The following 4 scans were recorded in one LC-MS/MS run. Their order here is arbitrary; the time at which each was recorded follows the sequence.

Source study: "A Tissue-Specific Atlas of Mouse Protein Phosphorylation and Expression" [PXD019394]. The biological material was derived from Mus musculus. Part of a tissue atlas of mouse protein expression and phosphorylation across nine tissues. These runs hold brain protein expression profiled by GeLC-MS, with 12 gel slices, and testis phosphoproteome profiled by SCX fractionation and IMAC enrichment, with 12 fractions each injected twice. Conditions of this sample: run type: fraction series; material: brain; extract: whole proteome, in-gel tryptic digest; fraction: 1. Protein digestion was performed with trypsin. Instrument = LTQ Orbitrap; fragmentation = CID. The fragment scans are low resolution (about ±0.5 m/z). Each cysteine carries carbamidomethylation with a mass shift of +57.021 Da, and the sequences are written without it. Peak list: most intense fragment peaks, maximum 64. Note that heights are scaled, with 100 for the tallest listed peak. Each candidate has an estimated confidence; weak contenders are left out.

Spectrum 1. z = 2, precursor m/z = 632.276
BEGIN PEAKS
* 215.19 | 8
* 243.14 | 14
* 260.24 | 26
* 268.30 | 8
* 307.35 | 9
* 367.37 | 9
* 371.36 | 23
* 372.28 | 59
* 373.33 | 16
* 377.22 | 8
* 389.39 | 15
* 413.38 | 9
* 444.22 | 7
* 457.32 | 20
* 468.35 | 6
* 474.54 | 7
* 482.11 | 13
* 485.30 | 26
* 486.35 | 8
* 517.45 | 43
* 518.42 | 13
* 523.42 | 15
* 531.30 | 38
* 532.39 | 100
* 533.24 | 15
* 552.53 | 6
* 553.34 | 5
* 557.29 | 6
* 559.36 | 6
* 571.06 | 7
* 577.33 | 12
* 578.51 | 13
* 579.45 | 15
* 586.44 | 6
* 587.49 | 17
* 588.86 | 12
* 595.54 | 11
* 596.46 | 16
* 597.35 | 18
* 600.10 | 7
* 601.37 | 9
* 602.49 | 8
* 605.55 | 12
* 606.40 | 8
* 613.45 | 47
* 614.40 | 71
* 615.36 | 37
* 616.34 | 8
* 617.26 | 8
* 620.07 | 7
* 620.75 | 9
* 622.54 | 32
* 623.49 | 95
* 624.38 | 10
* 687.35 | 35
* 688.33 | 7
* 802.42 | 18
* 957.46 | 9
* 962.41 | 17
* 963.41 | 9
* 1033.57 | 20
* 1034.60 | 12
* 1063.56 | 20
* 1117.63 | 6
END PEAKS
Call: SLTCDGVSHCK
ID confidence: 0.99
Labelled peaks:
BEGIN PEAKS
* 215.19 | 8 = ?
* 243.14 | 14 = ?
* 260.24 | 26 = ?
* 268.30 | 8 = ?
* 307.35 | 9 = ?
* 367.37 | 9 = ?
* 371.36 | 23 = ?
* 372.28 | 59 = ?
* 373.33 | 16 = ?
* 377.22 | 8 = ?
* 389.39 | 15 = ?
* 413.38 | 9 = ?
* 444.22 | 7 = ?
* 457.32 | 20 = ?
* 468.35 | 6 = ?
* 474.54 | 7 = ?
* 482.11 | 13 = ?
* 485.30 | 26 = ?
* 486.35 | 8 = ?
* 517.45 | 43 = ?
* 518.42 | 13 = ?
* 523.42 | 15 = ?
* 531.30 | 38 = y4
* 532.39 | 100 = y9²⁺
* 533.24 | 15 = ?
* 552.53 | 6 = ?
* 553.34 | 5 = ?
* 557.29 | 6 = ?
* 559.36 | 6 = ?
* 571.06 | 7 = ?
* 577.33 | 12 = b5
* 578.51 | 13 = ?
* 579.45 | 15 = ?
* 586.44 | 6 = ?
* 587.49 | 17 = ?
* 588.86 | 12 = y10²⁺
* 595.54 | 11 = ?
* 596.46 | 16 = ?
* 597.35 | 18 = ?
* 600.10 | 7 = ?
* 601.37 | 9 = ?
* 602.49 | 8 = ?
* 605.55 | 12 = ?
* 606.40 | 8 = ?
* 613.45 | 47 = ?
* 614.40 | 71 = ?
* 615.36 | 37 = ?
* 616.34 | 8 = ?
* 617.26 | 8 = ?
* 620.07 | 7 = ?
* 620.75 | 9 = ?
* 622.54 | 32 = ?
* 623.49 | 95 = p-H2O²⁺
* 624.38 | 10 = ?
* 687.35 | 35 = y6
* 688.33 | 7 = y6+i
* 802.42 | 18 = y7
* 957.46 | 9 = b9
* 962.41 | 17 = y8
* 963.41 | 9 = y8+i
* 1033.57 | 20 = ?
* 1034.60 | 12 = ?
* 1063.56 | 20 = y9
* 1117.63 | 6 = b10
END PEAKS
Eluted at 21.9 min

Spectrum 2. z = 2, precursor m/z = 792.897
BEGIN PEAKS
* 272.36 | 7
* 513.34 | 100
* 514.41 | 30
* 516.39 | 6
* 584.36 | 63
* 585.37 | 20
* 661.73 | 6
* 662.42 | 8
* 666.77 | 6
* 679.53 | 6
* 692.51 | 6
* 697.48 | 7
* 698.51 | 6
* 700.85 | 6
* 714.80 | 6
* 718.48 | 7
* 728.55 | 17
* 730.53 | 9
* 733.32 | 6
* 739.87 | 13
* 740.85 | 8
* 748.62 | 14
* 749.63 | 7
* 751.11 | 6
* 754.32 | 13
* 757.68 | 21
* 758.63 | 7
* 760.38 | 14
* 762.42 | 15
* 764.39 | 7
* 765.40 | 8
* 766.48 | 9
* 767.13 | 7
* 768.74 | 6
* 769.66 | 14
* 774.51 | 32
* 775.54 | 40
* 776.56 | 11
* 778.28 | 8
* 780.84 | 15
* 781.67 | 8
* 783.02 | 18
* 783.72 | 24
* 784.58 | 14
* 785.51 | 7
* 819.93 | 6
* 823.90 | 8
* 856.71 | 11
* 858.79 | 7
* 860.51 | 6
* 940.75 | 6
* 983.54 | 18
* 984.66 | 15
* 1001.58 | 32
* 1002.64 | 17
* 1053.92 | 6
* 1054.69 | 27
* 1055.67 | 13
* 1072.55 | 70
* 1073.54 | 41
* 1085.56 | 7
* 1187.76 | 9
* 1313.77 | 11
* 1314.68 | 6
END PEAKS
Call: GVLETDDTGIAPGSPR
ID confidence: 0.99
Labelled peaks:
BEGIN PEAKS
* 272.36 | 7 = y2
* 513.34 | 100 = y5
* 514.41 | 30 = y5+i
* 516.39 | 6 = ?
* 584.36 | 63 = y6
* 585.37 | 20 = y6+i
* 661.73 | 6 = ?
* 662.42 | 8 = ?
* 666.77 | 6 = ?
* 679.53 | 6 = y7-H2O
* 692.51 | 6 = ?
* 697.48 | 7 = y7
* 698.51 | 6 = ?
* 700.85 | 6 = ?
* 714.80 | 6 = y14²⁺
* 718.48 | 7 = ?
* 728.55 | 17 = ?
* 730.53 | 9 = b7
* 733.32 | 6 = ?
* 739.87 | 13 = ?
* 740.85 | 8 = ?
* 748.62 | 14 = ?
* 749.63 | 7 = ?
* 751.11 | 6 = ?
* 754.32 | 13 = y8
* 757.68 | 21 = ?
* 758.63 | 7 = ?
* 760.38 | 14 = ?
* 762.42 | 15 = ?
* 764.39 | 7 = y15²⁺
* 765.40 | 8 = ?
* 766.48 | 9 = ?
* 767.13 | 7 = ?
* 768.74 | 6 = ?
* 769.66 | 14 = ?
* 774.51 | 32 = ?
* 775.54 | 40 = ?
* 776.56 | 11 = ?
* 778.28 | 8 = ?
* 780.84 | 15 = ?
* 781.67 | 8 = ?
* 783.02 | 18 = ?
* 783.72 | 24 = ?
* 784.58 | 14 = ?
* 785.51 | 7 = ?
* 819.93 | 6 = ?
* 823.90 | 8 = ?
* 856.71 | 11 = ?
* 858.79 | 7 = ?
* 860.51 | 6 = a9
* 940.75 | 6 = ?
* 983.54 | 18 = b10-H2O
* 984.66 | 15 = ?
* 1001.58 | 32 = b10
* 1002.64 | 17 = b10+i
* 1053.92 | 6 = ?
* 1054.69 | 27 = ?
* 1055.67 | 13 = ?
* 1072.55 | 70 = b11
* 1073.54 | 41 = b11+i
* 1085.56 | 7 = y11
* 1187.76 | 9 = ?
* 1313.77 | 11 = b14
* 1314.68 | 6 = b14+i
END PEAKS
Eluted at 44.4 min

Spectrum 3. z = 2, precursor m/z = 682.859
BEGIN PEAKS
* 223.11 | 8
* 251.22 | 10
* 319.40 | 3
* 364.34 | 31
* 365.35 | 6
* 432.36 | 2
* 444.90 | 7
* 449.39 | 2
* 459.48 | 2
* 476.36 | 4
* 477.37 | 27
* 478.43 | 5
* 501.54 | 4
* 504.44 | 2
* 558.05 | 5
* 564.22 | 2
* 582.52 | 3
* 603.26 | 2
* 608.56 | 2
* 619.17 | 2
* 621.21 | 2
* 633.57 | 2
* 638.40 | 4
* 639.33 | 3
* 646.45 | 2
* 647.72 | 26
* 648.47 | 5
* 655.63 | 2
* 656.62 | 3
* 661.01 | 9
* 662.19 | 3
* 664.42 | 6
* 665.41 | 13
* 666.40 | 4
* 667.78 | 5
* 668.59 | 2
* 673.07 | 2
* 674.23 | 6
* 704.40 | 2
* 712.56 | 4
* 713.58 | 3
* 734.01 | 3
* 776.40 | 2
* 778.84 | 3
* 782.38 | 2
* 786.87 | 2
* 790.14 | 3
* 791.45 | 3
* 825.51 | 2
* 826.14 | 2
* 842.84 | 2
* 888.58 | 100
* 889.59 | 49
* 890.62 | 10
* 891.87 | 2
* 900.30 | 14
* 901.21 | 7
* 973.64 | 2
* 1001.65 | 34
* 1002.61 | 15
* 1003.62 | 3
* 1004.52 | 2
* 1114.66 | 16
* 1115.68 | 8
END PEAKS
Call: SYILPWESELK
ID confidence: 0.99
Labelled peaks:
BEGIN PEAKS
* 223.11 | 8 = ?
* 251.22 | 10 = b2
* 319.40 | 3 = ?
* 364.34 | 31 = b3
* 365.35 | 6 = b3+i
* 432.36 | 2 = ?
* 444.90 | 7 = y7²⁺
* 449.39 | 2 = a4
* 459.48 | 2 = ?
* 476.36 | 4 = y4
* 477.37 | 27 = b4
* 478.43 | 5 = b4+i
* 501.54 | 4 = y8²⁺
* 504.44 | 2 = ?
* 558.05 | 5 = y9²⁺
* 564.22 | 2 = ?
* 582.52 | 3 = ?
* 603.26 | 2 = ?
* 608.56 | 2 = ?
* 619.17 | 2 = ?
* 621.21 | 2 = ?
* 633.57 | 2 = ?
* 638.40 | 4 = ?
* 639.33 | 3 = ?
* 646.45 | 2 = ?
* 647.72 | 26 = ?
* 648.47 | 5 = ?
* 655.63 | 2 = ?
* 656.62 | 3 = ?
* 661.01 | 9 = ?
* 662.19 | 3 = ?
* 664.42 | 6 = ?
* 665.41 | 13 = ?
* 666.40 | 4 = ?
* 667.78 | 5 = ?
* 668.59 | 2 = ?
* 673.07 | 2 = ?
* 674.23 | 6 = ?
* 704.40 | 2 = ?
* 712.56 | 4 = ?
* 713.58 | 3 = ?
* 734.01 | 3 = ?
* 776.40 | 2 = ?
* 778.84 | 3 = ?
* 782.38 | 2 = ?
* 786.87 | 2 = ?
* 790.14 | 3 = ?
* 791.45 | 3 = y6
* 825.51 | 2 = ?
* 826.14 | 2 = ?
* 842.84 | 2 = ?
* 888.58 | 100 = y7
* 889.59 | 49 = ?
* 890.62 | 10 = ?
* 891.87 | 2 = ?
* 900.30 | 14 = ?
* 901.21 | 7 = ?
* 973.64 | 2 = ?
* 1001.65 | 34 = y8
* 1002.61 | 15 = y8+i
* 1003.62 | 3 = ?
* 1004.52 | 2 = ?
* 1114.66 | 16 = y9
* 1115.68 | 8 = y9+i
END PEAKS
Eluted at 70.6 min

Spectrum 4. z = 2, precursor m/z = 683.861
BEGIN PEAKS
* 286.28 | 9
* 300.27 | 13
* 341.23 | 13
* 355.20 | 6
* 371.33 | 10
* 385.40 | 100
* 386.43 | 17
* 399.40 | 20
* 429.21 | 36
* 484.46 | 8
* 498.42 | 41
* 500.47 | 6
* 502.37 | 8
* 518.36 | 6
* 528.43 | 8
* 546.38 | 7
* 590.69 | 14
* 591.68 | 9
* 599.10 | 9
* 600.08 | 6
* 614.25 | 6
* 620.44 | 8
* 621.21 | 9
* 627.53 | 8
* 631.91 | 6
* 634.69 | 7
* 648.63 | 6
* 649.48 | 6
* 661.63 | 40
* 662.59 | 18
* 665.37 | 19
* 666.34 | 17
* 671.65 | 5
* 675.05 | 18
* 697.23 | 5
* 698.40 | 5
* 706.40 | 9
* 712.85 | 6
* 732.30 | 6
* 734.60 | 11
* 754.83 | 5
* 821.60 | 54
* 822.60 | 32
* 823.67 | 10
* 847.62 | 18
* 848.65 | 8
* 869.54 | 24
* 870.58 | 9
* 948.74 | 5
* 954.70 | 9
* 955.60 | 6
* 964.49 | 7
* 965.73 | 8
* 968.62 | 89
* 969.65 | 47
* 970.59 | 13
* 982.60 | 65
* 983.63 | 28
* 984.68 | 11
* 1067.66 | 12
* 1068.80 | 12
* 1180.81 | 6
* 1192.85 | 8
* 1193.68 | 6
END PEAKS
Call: IGEVFCYLPLR
ID confidence: 0.99
Labelled peaks:
BEGIN PEAKS
* 286.28 | 9 = ?
* 300.27 | 13 = b3
* 341.23 | 13 = ?
* 355.20 | 6 = ?
* 371.33 | 10 = a4
* 385.40 | 100 = y3
* 386.43 | 17 = y3+i
* 399.40 | 20 = b4
* 429.21 | 36 = ?
* 484.46 | 8 = ?
* 498.42 | 41 = y4
* 500.47 | 6 = ?
* 502.37 | 8 = ?
* 518.36 | 6 = a5
* 528.43 | 8 = b5-H2O
* 546.38 | 7 = b5
* 590.69 | 14 = ?
* 591.68 | 9 = ?
* 599.10 | 9 = y9²⁺
* 600.08 | 6 = ?
* 614.25 | 6 = ?
* 620.44 | 8 = ?
* 621.21 | 9 = ?
* 627.53 | 8 = y10²⁺
* 631.91 | 6 = ?
* 634.69 | 7 = ?
* 648.63 | 6 = ?
* 649.48 | 6 = ?
* 661.63 | 40 = y5
* 662.59 | 18 = y5+i
* 665.37 | 19 = ?
* 666.34 | 17 = ?
* 671.65 | 5 = ?
* 675.05 | 18 = p-H2O²⁺
* 697.23 | 5 = ?
* 698.40 | 5 = ?
* 706.40 | 9 = b6
* 712.85 | 6 = ?
* 732.30 | 6 = ?
* 734.60 | 11 = ?
* 754.83 | 5 = ?
* 821.60 | 54 = y6
* 822.60 | 32 = y6+i
* 823.67 | 10 = ?
* 847.62 | 18 = ?
* 848.65 | 8 = ?
* 869.54 | 24 = b7
* 870.58 | 9 = b7+i
* 948.74 | 5 = ?
* 954.70 | 9 = ?
* 955.60 | 6 = ?
* 964.49 | 7 = ?
* 965.73 | 8 = ?
* 968.62 | 89 = y7
* 969.65 | 47 = y7+i
* 970.59 | 13 = ?
* 982.60 | 65 = b8
* 983.63 | 28 = b8+i
* 984.68 | 11 = ?
* 1067.66 | 12 = y8
* 1068.80 | 12 = ?
* 1180.81 | 6 = ?
* 1192.85 | 8 = b10
* 1193.68 | 6 = b10+i
END PEAKS
Eluted at 72.5 min